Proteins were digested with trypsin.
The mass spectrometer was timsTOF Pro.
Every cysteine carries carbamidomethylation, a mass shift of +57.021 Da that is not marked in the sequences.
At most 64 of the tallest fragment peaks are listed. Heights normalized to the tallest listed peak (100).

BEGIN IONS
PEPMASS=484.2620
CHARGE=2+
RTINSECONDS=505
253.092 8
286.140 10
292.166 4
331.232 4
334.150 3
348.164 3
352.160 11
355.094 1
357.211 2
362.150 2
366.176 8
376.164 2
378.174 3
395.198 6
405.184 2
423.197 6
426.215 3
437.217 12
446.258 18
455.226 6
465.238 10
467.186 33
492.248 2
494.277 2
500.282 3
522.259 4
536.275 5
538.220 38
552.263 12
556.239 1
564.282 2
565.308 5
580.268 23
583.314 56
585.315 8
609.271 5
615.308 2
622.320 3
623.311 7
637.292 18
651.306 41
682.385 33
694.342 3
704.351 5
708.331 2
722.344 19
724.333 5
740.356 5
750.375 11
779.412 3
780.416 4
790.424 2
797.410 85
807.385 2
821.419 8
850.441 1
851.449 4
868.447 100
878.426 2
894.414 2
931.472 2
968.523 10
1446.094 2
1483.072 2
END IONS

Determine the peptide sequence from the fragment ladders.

Precursor (2+) at m/z 484.2620: neutral mass 966.509 Da.

y series, read from the C-terminus, starting from water plus a proton (19.018):
y ion 331.232: +312.214 = tentatively R + R
y ion 446.258: +115.026 = D
y ion 583.314: +137.056 = H
y ion 682.385: +99.071 = V
y ion 797.410: +115.025 = D
y ion 868.447: +71.037 = A
Last y -> MH+ (whole peptide): 99.07 = V

b-ion series, N-terminus onward, starting at 1.007 (a proton):
b ion 286.140: +285.133 = a gap that fits E + R, or V + W (order open)
b ion 522.259: +236.119 = a gap that fits H + V (order open)
b ion 637.292: +115.033 = D
b ion 750.375: +113.083 = L/I
b ion 821.419: +71.044 = A
MH+ - H2O - last b ion: 128.09 = K

The assignment is VADVHDIAK, and calculation gives its mass as 966.513 Da. The steps do not tell L from I, so the letters chosen there are not shown by the ladders.

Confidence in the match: firm
Identified fragments: 331.232 y3 | 446.258 y4 | 583.314 y5 | 292.166 y5²⁺ | 682.385 y6 | 797.410 y7 | 868.447 y8 | 286.140 b3 | 522.259 b5 | 637.292 b6 | 750.375 b7 | 821.419 b8 | 565.308 y5-H2O | 850.441 y8-H2O | 426.215 y8-NH3²⁺ | 253.092 internal HD | 352.160 internal DVH | 366.176 internal HDI | 423.197 internal ADVH | 467.186 internal DVHD